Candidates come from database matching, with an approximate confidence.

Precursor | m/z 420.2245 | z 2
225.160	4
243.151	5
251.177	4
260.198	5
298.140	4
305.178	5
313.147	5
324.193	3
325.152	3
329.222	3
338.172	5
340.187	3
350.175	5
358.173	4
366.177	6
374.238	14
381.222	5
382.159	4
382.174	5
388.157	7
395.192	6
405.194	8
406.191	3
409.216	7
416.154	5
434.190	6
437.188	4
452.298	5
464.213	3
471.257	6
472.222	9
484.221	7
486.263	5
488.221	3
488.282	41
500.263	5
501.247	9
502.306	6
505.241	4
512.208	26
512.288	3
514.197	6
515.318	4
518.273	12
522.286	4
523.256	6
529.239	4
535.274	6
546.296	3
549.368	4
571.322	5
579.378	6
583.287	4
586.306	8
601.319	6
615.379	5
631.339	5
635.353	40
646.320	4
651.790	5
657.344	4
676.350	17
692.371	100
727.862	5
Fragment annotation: 260.198 -> y2, 374.238 -> y3, 488.282 -> y4, 635.353 -> y5, 692.371 -> y6, 471.257 -> y4-17, 338.172 -> y6-17(2+)
Candidate peptides:
1) FGFNNLK, 0.99
Modifications: none
Chemical formula: C40H58N10O10
Calculated mass: 838.4337 Da
Matched intensity: 40%
Neutral mass: 838.434 Da

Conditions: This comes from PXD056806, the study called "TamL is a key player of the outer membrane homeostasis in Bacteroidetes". The sample was taken from Flavobacterium johnsoniae. Conditions of this sample: medium: CYE medium. Digestion enzyme: trypsin. The mass spectrometer was timsTOF Pro.